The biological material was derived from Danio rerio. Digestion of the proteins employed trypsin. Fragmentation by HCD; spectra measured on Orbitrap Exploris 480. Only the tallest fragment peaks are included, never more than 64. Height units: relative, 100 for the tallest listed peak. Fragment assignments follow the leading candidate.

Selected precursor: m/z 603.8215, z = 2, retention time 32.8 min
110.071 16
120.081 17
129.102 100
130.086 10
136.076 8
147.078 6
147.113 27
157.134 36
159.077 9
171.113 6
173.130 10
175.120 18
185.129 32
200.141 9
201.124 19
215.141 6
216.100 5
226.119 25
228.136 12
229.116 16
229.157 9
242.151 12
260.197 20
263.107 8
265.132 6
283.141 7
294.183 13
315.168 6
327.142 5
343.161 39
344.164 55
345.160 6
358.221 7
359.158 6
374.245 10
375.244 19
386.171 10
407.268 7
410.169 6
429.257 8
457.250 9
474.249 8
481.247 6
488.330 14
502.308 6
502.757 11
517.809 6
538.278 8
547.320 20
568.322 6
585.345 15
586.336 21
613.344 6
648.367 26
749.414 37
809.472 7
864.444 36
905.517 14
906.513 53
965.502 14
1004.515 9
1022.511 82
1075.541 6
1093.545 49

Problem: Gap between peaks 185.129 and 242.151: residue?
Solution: The distance between the peaks is 57.022, which fits the residue mass of glycine (G), 57.021.

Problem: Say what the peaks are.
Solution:
- 1022.511: y10
- 1093.545: y11
- 749.414: y7
- 157.134: a2
- 864.444: y8
- 185.129: b2
- 648.367: y6
- 547.320: y5
- 175.120: y1
- 965.502: y9
- 242.151: b3
- 502.757: y10-H2O++
- 1004.515: y10-H2O
- 538.278: y11-H2O++
- 474.249: y9-H2O++
- 1075.541: y11-H2O

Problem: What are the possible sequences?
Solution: IAGTDTTGTTLR
Probability: 0.99

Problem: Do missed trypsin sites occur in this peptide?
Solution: No, none.

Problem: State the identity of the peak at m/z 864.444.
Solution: At m/z 864.444 the ion is y8, which denotes the last 8 residues (DTTGTTLR), charge 1+.

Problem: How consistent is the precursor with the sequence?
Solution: Calculation gives m/z 603.8199, hence an error of +2.7 ppm.